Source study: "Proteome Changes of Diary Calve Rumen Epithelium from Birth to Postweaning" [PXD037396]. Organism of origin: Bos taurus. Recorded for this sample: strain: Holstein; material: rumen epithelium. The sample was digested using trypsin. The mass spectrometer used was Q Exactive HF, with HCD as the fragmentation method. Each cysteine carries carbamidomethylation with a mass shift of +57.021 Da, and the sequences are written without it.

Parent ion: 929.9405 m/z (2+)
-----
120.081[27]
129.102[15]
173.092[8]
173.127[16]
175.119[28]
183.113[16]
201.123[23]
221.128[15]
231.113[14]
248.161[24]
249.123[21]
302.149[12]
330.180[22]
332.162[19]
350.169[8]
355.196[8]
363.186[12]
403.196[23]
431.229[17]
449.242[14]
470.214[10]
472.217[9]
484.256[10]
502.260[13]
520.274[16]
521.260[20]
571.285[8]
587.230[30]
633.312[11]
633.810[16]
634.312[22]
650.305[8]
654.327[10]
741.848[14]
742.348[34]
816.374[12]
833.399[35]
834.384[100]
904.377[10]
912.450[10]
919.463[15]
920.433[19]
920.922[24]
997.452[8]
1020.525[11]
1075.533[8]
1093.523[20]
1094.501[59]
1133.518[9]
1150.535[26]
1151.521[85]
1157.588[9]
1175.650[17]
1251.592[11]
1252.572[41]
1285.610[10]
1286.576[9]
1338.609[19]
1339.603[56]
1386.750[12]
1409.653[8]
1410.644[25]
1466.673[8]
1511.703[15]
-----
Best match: VTFTASTGPYPSESAN(+0.98)TK, 99%
Modifications: deamidation on N16
Chemical formula: C81H123N19O31
Monoisotopic mass: 1857.8632 Da
Precursor error: +1.7 ppm
Residues the ladder does not order: V1-T2, P11-S12, S14-A15, T17-K18
Fragment assignments: 120.081 (immonium F), 129.102 (y1-H2O), 173.092 (TA internal), 173.127 (a2), 183.113 (b2-H2O), 201.123 (b2), 221.128 (TF-CO internal), 231.113 (TF-H2O internal), 248.161 (y2), 249.123 (TF internal), 330.180 (b3-H2O), 332.162 (TFT-H2O internal), 350.169 (TFT internal), 363.186 (y3), 431.229 (b4-H2O), 449.242 (b4), 502.260 (b5-H2O), 520.274 (b5), 521.260 (y5), 587.230 (PSESAN(+0.98) internal), 650.305 (y6), 816.374 (y8-H2O), 834.384 (y8), 920.922 (p-H2O++), 997.452 (y9), 1094.501 (y10), 1133.518 (y11-H2O), 1151.521 (y11), 1252.572 (y12), 1338.609 (b13), 1339.603 (y13), 1410.644 (y14), 1511.703 (y15)